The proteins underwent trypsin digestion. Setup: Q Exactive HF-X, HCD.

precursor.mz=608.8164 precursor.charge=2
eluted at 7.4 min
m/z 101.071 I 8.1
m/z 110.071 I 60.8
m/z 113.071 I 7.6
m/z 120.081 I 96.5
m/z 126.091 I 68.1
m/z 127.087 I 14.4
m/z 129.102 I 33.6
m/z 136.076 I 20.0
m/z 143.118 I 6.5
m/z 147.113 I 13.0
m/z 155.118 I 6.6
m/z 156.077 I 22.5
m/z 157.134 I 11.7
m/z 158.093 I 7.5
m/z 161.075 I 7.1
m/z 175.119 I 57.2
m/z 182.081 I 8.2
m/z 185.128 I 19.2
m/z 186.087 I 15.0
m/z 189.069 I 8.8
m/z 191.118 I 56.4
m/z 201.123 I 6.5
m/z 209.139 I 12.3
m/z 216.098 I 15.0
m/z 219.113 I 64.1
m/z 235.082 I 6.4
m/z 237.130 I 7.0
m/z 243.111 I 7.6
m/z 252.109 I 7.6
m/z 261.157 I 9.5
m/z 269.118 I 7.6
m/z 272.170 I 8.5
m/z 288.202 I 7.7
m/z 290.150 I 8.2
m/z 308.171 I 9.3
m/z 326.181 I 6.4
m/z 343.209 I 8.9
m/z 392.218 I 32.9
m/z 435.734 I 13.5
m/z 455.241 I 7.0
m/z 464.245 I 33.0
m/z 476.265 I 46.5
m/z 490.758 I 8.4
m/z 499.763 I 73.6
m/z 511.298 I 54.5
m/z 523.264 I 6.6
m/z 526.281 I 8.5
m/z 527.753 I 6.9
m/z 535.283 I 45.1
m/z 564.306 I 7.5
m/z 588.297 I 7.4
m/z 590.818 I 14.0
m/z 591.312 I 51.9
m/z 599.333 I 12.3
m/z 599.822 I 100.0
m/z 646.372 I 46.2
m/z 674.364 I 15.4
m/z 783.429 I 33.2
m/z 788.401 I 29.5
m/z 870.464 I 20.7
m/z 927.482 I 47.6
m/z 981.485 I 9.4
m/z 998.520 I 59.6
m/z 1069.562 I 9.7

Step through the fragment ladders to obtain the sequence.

The 2+ precursor ion, m/z 608.8164, has neutral mass 1215.618 Da.

y series, read from the C-terminus, starting from water plus a proton (19.018):
y1 175.119: +156.101 = R
y2 288.202: +113.083 = L/I
y4 476.265: +188.063 = a gap, perhaps G + M, or S + T
y? 646.372: +170.107 = a gap, perhaps A + V, or G + L/I
y? 783.429: +137.057 = H
y? 870.464: +87.035 = S
y? 927.482: +57.018 = G
y? 998.520: +71.038 = A
y? 1069.562: +71.042 = A
How far from the last y ion to MH+? 147.06 = F

b ladder (N-terminus first), start = proton (1.007):
b2 219.113: +218.106 = a gap, perhaps A + F
b3 290.150: +71.037 = A

The steps fix FAAGSH<170.107><188.063>LR, where a mass stands for residues that they leave open. Mass does not tell L from I, so L stands for either.

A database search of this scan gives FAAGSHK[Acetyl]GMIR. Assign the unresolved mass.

The gap of 170.107 is K[Acetyl], calculated 170.106.
The gap of 188.063 is GM, calculated 188.062.
The peptide's calculated mass is 1215.618 Da.

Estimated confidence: 0.99
Peak identities:
110.071,imm. H
120.081,imm. F
126.091,imm. K(ac)-NH3
143.118,imm. K(ac)
158.093,y1-NH3
161.075,int GM-CO
175.119,y1
189.069,int GM
191.118,a2
216.098,int AGS
219.113,b2
288.202,y2
290.150,b3
308.171,int HK[Acetyl]
392.218,y6^2
435.734,y7^2
455.241,y8-H2O^2
464.245,y8^2
476.265,y4
490.758,y9-H2O^2
499.763,y9^2
526.281,y10-H2O^2
535.283,y10^2
646.372,y5
783.429,y6
870.464,y7
927.482,y8
981.485,y9-NH3
998.520,y9
1069.562,y10